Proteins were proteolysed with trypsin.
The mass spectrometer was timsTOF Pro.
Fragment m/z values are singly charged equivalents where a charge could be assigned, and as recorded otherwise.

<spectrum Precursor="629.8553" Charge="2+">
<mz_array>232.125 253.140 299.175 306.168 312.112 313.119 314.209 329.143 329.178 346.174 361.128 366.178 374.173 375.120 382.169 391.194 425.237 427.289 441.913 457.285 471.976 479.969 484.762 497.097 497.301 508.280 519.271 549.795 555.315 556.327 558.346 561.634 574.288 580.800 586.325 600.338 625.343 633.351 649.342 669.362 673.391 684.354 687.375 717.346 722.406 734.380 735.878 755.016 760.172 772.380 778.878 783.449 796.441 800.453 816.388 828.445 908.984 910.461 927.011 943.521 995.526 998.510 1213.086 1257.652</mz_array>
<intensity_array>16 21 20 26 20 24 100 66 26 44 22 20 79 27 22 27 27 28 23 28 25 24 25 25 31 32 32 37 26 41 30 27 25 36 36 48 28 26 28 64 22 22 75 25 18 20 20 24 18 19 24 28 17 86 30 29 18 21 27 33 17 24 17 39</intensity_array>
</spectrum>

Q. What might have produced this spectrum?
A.
1) TVLIMELINNV [almost certain, 99%]

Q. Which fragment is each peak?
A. {"y2": 232.13, "y3": 346.17, "b3": 314.21, "b4": 427.29, "b6": 687.38, "b7": 800.45, "y3-NH3": 329.14, "y5-NH3": 555.32, "y6-NH3": 684.35, "b6-H2O": 669.36, "internal-IME": 374.17, "internal-VLIM": 457.29}

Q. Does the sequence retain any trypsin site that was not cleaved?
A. No missed cleavages.

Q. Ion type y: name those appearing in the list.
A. y2 and y3.

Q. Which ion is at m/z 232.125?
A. The signal at m/z 232.125 corresponds to y2, namely the last 2 residues (NV), charge 1+.